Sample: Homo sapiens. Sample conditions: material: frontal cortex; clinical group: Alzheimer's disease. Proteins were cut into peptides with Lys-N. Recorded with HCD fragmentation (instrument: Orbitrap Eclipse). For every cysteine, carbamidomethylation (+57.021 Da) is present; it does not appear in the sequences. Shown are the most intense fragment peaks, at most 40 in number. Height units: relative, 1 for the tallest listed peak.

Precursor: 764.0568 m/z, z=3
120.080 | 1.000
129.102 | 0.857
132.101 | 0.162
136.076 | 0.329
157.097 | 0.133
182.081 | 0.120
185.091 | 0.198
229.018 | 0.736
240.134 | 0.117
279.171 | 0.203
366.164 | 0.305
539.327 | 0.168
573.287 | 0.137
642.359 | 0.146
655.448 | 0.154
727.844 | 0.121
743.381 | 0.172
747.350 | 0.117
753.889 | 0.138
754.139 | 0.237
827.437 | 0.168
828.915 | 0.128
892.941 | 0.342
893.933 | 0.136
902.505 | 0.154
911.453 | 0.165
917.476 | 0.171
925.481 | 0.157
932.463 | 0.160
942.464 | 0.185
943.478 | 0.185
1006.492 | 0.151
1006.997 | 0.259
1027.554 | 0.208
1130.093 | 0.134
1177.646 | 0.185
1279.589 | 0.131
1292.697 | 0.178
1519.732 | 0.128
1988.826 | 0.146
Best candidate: KKDPDMVKDIINEEEVQFL (confidence 90%)
Modifications: none | Formula: C101H164N24O34S | Precursor mass error: -3.4 ppm | Share of listed intensity explained: 41% | Cleavages seen: 7 of 18 | Measured neutral mass: 2289.149 Da
Fragment ions: imm. F (120.080), b2²⁺ (129.102), b15²⁺ (892.941), b17²⁺ 13C (1006.997), y2 (279.171), b16²⁺ (942.464), y15²⁺ (911.453), y1 (132.101), b8-NH3 (925.481), b17²⁺ (1006.492), b11²⁺ (642.359), y6-NH3 (747.350)